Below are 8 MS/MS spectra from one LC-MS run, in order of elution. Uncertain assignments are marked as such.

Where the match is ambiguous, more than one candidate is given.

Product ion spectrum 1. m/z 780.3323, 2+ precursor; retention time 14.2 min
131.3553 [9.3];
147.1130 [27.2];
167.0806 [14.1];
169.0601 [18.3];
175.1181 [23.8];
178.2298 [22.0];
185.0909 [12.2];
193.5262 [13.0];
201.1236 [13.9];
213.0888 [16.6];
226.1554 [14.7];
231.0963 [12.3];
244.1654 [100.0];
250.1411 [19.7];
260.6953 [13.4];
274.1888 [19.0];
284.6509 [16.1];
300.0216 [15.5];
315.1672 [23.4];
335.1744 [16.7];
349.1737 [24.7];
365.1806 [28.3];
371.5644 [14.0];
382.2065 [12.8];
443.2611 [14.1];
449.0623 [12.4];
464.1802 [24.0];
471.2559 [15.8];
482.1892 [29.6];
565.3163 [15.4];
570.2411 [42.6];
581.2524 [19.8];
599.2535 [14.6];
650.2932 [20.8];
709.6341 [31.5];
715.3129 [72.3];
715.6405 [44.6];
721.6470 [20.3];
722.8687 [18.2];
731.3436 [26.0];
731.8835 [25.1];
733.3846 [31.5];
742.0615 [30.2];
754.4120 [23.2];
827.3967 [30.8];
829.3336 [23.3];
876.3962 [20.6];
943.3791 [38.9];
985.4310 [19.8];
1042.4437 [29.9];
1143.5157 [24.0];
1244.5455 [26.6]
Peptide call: EGETTVNTETSS[Phospho]PK
Match confidence: 85%
Runners-up: EGETTVNTETS[Phospho]SPK [10%]; EGETTVNTET[Phospho]SSPK [5%]
Mods: phosphorylation on S12 | Elemental formula: C59H99N16O31P | Mass error: +6.5 ppm | Taxon: Mus musculus
Marked peaks, assuming the first: 147.11 = y1, 244.17 = y2, 599.25 = y5, 829.33 = y7, 943.38 = y8, 1042.44 = y9, 1244.55 = y11, 226.16 = y2-H2O, 169.06 = b2-H2O, 731.34 = parent-H3PO4++, 315.17 = TVN internal

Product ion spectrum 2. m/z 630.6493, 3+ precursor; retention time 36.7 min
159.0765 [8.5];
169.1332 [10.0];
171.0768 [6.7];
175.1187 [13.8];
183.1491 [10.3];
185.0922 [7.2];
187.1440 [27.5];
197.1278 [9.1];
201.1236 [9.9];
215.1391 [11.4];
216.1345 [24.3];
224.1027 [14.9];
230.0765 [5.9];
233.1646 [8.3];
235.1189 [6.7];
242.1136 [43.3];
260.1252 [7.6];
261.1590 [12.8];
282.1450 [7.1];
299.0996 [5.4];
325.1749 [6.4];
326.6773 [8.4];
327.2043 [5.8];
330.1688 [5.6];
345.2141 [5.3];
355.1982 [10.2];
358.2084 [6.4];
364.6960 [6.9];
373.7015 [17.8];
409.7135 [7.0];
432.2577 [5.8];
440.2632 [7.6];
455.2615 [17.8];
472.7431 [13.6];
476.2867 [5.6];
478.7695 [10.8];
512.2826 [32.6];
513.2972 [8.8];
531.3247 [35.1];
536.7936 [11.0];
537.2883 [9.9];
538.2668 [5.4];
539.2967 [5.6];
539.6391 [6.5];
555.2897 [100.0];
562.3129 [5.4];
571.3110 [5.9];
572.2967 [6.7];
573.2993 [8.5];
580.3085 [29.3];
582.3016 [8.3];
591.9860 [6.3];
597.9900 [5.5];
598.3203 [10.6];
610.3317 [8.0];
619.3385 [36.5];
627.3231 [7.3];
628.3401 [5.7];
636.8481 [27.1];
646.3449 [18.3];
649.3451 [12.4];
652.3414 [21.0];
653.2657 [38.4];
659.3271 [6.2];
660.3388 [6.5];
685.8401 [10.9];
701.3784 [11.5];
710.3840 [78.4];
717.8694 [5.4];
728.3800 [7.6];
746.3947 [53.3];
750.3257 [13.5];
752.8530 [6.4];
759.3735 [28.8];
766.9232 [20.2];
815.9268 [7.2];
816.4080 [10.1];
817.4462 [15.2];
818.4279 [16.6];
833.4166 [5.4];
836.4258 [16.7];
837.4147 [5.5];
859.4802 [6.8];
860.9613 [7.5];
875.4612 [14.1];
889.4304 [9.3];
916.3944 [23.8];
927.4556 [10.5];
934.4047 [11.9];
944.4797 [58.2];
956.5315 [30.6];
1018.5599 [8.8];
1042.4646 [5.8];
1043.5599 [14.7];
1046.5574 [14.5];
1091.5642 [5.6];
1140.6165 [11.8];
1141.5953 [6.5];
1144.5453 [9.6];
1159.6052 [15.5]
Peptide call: RTLS[Phospho]DPPSPLPHGPPNK
Match confidence: 65%
Runners-up: RT[Phospho]LSDPPSPLPHGPPNK [35%]
Taxon: Mus musculus
Marked peaks, assuming the first: 261.16 = y2, 358.21 = y3, 455.26 = y4, 512.28 = y5, 649.35 = y6, 325.17 = y6++, 746.39 = y7, 373.70 = y7++, 859.48 = y8, 956.53 = y9, 478.77 = y9++, 1043.56 = y10, 1140.62 = y11, 619.34 = y12++, 653.27 = b5, 750.33 = b6, 934.40 = b8, 1144.55 = b10, 610.33 = y12-H2O++, 818.43 = y16-H3PO4++, 440.26 = b4-H3PO4, 555.29 = b5-H3PO4, 652.34 = b6-H3PO4, 326.68 = b6-H3PO4++, 836.43 = b8-H3PO4, 916.39 = b8-H2O, 1046.56 = b10-H3PO4, 597.99 = parent-H3PO4+++, 282.15 = PPS internal, 598.32 = parent-H3PO4+++ M+1

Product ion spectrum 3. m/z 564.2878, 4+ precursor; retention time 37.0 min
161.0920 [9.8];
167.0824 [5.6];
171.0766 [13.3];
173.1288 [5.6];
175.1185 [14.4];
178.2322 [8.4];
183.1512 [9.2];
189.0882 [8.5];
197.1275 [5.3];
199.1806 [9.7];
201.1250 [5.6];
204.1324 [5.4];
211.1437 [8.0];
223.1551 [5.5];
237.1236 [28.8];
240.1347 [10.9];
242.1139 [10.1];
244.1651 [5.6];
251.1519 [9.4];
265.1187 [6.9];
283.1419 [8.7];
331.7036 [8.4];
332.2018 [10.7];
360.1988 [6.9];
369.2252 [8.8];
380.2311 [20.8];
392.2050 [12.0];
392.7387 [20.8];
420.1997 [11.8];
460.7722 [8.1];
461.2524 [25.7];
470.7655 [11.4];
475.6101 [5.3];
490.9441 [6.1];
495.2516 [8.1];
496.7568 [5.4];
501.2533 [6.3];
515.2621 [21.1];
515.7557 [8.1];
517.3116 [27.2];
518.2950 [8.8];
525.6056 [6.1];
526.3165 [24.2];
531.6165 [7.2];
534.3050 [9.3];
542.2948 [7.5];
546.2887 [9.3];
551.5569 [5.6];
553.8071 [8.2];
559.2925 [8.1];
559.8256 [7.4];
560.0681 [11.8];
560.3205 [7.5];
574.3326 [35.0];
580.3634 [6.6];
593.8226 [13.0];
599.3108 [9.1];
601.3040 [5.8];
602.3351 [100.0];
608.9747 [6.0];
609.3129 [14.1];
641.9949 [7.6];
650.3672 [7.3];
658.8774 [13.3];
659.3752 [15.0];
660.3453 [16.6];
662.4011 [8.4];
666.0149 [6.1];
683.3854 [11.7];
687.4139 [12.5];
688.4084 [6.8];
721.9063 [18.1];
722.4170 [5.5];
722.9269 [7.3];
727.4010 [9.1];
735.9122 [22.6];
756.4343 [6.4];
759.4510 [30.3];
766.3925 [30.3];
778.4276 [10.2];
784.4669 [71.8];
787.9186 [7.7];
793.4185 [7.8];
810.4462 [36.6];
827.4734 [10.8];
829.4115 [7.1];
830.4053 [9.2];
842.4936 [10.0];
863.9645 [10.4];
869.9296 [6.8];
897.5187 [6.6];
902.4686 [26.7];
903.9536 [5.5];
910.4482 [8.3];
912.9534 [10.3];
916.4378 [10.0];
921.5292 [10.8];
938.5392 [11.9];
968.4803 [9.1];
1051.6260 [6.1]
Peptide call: STAAVSYTNYKKT[Phospho]PPPVPPR
Match confidence: 50%
Runners-up: STAAVSYTNY[Phospho]KKTPPPVPPR [20%]; STAAVS[Phospho]YTNYKKTPPPVPPR [10%]; STAAVSY[Phospho]TNYKKTPPPVPPR [10%]
Taxon: Mus musculus
Marked peaks, assuming the first: 175.12 = y1, 369.23 = y3, 662.40 = y6, 331.70 = y6++, 759.45 = y7, 380.23 = y7++, 787.92 = y13++, 525.61 = y13+++, 912.95 = y15++, 608.97 = y15+++, 641.99 = y16+++, 189.09 = b2, 842.49 = y8-H3PO4, 688.41 = y12-H3PO4++, 863.96 = y15-H3PO4++, 903.95 = y15-H2O++, 171.08 = b2-H2O, 242.11 = b3-H2O, 161.09 = a2
Probable second peptide in the scan: QVRPVTEKLPANHPLLTGQR/4 at m/z 564.33, with 360.20 = y3, 574.33 = y5, 687.41 = y6, 784.47 = y7, 810.45 = b7, 921.53 = y8, 938.54 = b8, 1051.63 = b9

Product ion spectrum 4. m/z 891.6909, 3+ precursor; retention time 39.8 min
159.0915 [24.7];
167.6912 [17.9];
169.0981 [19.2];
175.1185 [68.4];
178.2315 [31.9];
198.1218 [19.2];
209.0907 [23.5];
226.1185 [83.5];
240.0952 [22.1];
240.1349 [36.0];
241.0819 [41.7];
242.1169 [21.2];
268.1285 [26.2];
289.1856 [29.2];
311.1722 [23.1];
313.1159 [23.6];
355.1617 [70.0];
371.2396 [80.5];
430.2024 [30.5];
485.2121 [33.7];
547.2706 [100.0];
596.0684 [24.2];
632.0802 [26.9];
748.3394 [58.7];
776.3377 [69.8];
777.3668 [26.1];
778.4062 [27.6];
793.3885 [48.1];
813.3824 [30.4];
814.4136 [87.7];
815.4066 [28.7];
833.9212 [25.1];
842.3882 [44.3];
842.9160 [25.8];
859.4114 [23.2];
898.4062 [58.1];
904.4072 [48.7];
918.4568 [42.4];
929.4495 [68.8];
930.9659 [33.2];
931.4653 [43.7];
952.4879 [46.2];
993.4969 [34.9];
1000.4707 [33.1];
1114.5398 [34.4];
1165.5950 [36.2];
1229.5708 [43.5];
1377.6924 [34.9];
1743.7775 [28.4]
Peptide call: RSADC[Carbamidomethyl]SVQT[Phospho]DDEDNADWEQPVR
Match confidence: 90%
Mods: carbamidomethylation on C5 and phosphorylation on T9 | Elemental formula: C103H158N33O47PS | Mass error: +2.3 ppm | Taxon: Mus musculus
Marked peaks: 175.12 = y1, 371.24 = y3, 814.41 = y6, 929.45 = y7, 1000.47 = y8, 1114.54 = y9, 1229.57 = y10, 430.20 = b4, 776.34 = b7, 904.41 = b8, 748.34 = a7, 355.16 = EQP internal, 159.09 = W immonium

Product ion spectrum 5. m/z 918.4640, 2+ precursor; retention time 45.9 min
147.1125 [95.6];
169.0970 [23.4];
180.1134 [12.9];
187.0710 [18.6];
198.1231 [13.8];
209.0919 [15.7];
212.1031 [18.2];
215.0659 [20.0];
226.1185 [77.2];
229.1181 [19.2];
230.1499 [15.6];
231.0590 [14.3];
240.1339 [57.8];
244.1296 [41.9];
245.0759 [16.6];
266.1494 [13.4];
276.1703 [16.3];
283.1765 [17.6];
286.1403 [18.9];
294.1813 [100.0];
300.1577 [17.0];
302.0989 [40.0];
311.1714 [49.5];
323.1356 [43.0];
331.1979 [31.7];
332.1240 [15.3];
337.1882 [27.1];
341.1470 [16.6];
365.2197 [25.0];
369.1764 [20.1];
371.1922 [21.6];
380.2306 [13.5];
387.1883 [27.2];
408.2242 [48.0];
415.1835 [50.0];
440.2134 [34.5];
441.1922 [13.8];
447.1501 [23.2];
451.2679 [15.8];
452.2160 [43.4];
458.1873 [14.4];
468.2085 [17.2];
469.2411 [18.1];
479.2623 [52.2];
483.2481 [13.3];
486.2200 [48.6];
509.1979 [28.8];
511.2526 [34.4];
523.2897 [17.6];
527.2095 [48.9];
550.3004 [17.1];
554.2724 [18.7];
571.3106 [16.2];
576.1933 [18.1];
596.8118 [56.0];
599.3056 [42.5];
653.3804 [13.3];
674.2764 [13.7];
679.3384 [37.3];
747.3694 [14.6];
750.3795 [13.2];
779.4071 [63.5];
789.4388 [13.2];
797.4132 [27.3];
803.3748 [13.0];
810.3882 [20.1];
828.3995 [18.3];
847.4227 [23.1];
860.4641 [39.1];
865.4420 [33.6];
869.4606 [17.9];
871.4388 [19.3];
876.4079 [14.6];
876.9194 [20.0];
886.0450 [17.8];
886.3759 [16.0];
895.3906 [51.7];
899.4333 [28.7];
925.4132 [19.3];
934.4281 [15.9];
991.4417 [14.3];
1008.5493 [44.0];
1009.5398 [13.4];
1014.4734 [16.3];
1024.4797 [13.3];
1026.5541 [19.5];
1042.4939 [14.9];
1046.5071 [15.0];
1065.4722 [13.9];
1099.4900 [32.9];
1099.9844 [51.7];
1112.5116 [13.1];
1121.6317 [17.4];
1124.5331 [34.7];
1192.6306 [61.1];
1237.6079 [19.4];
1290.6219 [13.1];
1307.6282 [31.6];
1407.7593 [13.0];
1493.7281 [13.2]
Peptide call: LDGELAITKPNVSS[Phospho]PSK
Match confidence: 55%
Runners-up: LDGELAITKPNVS[Phospho]SPSK [35%]
Taxon: Mus musculus
Marked peaks, assuming the first: 147.11 = y1, 331.20 = y3, 895.39 = y8, 1124.53 = y10, 1237.61 = y11, 229.12 = b2, 286.14 = b3, 415.18 = b4, 599.31 = b6, 797.41 = y8-H3PO4, 1026.55 = y10-H3PO4, 1407.76 = b14-H3PO4, 387.19 = a4, 571.31 = a6

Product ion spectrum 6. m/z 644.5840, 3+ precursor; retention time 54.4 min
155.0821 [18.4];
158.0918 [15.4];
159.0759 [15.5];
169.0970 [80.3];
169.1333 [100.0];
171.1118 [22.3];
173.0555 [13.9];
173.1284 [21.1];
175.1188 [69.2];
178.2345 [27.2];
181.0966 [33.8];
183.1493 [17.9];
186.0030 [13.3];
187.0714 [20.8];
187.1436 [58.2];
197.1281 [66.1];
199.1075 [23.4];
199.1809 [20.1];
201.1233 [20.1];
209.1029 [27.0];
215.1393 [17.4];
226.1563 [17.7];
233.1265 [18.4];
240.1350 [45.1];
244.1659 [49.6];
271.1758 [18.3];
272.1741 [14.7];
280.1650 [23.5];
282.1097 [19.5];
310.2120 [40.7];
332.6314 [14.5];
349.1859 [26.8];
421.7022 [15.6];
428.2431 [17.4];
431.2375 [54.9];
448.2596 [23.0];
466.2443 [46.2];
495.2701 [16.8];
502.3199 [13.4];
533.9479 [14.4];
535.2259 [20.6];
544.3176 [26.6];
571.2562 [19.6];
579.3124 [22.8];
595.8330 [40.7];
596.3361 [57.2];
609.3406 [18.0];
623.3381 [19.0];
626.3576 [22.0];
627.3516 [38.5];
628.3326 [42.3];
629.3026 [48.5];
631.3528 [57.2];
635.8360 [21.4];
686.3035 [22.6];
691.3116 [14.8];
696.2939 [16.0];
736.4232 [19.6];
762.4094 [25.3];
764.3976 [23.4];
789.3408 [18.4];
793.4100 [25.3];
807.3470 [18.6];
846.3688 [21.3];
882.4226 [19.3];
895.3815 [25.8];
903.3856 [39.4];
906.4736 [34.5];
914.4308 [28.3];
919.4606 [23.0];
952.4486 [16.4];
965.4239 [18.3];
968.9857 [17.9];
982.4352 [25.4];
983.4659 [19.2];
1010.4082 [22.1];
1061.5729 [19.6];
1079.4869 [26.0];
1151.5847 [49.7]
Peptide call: S[Phospho]C[Carbamidomethyl]SLDLGDTGGC[Carbamidomethyl]YGYAR
Match confidence: 65%
Runners-up: SC[Carbamidomethyl]S[Phospho]LDLGDTGGC[Carbamidomethyl]YGYAR [20%]; SC[Carbamidomethyl]SLDLGDT[Phospho]GGC[Carbamidomethyl]YGYAR [5%]
Taxon: Mus musculus
Marked peaks, assuming the first: 175.12 = y1, 466.24 = y4, 629.30 = y5, 789.34 = y6, 846.37 = y7, 903.39 = y8, 158.09 = y1-NH3

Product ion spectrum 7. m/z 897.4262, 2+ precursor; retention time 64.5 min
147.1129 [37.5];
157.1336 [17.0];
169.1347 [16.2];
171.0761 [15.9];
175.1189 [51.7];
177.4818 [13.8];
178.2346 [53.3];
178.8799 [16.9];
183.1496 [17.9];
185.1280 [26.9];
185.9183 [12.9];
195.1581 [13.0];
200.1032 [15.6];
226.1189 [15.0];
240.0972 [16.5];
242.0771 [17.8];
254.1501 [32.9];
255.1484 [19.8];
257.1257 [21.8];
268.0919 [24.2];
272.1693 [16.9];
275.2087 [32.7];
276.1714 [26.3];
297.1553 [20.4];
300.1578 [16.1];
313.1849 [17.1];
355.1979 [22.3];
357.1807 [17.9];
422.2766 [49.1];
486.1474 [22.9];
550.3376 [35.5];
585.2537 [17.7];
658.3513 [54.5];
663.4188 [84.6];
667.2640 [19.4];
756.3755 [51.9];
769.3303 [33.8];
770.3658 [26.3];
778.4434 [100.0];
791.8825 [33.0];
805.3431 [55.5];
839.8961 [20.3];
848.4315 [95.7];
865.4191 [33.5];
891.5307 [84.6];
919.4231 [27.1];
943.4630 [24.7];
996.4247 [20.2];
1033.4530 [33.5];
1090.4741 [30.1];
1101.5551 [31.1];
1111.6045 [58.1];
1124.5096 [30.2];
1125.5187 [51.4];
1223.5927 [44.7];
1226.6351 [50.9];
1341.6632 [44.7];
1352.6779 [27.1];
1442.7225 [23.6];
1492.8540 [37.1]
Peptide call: LAS[Phospho]TDDGYIDLQFKK
Match confidence: 95%
Runners-up: LAST[Phospho]DDGYIDLQFKK [5%]
Mods: phosphorylation on S3 | Elemental formula: C77H121N18O29P | Mass error: +5.2 ppm | Taxon: Mus musculus
Marked peaks, assuming the first: 147.11 = y1, 275.21 = y2, 422.28 = y3, 550.34 = y4, 663.42 = y5, 778.44 = y6, 891.53 = y7, 1111.60 = y9, 1226.64 = y10, 1341.66 = y11, 1442.72 = y12, 185.13 = b2, 756.38 = y13-H3PO4++, 791.88 = y14-H3PO4++, 254.15 = b3-H3PO4, 355.20 = b4-H3PO4, 585.25 = b6-H3PO4, 805.34 = b8-H3PO4, 1033.45 = b10-H3PO4, 157.13 = a2, 848.43 = parent-H3PO4++, 276.17 = FK internal

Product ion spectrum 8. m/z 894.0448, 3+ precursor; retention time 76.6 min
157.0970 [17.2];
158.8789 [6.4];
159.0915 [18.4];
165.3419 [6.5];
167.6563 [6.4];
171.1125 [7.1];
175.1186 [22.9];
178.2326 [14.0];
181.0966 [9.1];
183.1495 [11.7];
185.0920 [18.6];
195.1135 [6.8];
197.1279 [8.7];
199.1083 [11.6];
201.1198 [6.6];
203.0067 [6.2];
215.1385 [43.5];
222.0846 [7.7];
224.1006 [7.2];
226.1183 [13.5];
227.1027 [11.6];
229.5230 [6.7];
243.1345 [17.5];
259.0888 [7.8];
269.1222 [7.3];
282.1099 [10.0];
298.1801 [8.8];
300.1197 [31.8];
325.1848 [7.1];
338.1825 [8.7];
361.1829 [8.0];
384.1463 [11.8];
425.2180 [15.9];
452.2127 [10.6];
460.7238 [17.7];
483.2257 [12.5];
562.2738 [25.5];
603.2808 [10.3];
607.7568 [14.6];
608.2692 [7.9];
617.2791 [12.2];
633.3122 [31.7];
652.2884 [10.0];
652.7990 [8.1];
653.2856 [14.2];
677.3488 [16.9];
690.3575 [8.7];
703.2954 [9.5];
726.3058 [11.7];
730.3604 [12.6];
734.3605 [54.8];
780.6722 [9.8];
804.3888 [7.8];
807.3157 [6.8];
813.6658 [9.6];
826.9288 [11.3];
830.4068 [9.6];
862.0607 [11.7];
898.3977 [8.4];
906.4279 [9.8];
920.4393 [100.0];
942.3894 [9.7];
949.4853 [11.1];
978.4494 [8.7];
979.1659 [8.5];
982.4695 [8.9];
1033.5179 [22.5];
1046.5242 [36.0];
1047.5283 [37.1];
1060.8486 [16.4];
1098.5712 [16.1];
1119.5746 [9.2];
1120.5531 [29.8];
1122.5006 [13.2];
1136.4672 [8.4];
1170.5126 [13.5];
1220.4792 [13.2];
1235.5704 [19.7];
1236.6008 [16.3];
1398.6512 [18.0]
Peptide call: LEPSDLS[Phospho]EDSEYDSIWTAHSYR
Match confidence: 50%
Runners-up: LEPS[Phospho]DLSEDSEYDSIWTAHSYR [25%]; LEPSDLSEDS[Phospho]EYDSIWTAHSYR [20%]
Taxon: Mus musculus
Marked peaks, assuming the first: 175.12 = y1, 338.18 = y2, 425.22 = y3, 562.27 = y4, 633.31 = y5, 734.36 = y6, 920.44 = y7, 460.72 = y7++, 1033.52 = y8, 1120.55 = y9, 1235.57 = y10, 1398.65 = y11, 243.13 = b2, 452.21 = y7-NH3++, 1170.51 = y20-H3PO4++, 215.14 = a2, 282.11 = PSD-H2O internal, 300.12 = PSD internal, 159.09 = W immonium

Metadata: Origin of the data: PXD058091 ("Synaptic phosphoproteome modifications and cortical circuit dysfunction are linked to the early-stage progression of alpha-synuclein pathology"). Species: Mus musculus. Conditions of this sample: strain: C57; material: sensorimotor cortex homogenate; treatment: alpha-synuclein preformed fibrils; time: 3 months post-injection; extract: phosphopeptide enrichment (PolyMAC). Cleaved with trypsin. Instrument = Orbitrap Fusion Lumos; fragmentation = HCD.